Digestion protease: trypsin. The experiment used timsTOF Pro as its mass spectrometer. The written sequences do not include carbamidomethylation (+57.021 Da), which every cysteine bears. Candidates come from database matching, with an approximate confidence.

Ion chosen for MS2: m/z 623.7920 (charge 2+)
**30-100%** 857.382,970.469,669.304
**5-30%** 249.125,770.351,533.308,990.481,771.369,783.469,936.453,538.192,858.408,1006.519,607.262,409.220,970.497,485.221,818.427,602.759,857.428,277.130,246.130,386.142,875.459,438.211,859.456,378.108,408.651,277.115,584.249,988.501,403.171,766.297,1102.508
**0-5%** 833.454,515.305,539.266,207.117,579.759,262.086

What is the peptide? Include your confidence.
EFISTMEAYR
How sure: 99%

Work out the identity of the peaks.
857.382 [y7], 970.469 [y8], 669.304 [y5], 249.125 [a2], 770.351 [y6], 409.220 [y3], 277.115 [b2]

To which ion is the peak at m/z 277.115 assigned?
The identity of the m/z 277.115 peak is b2: the first 2 residues (EF), charge 1+.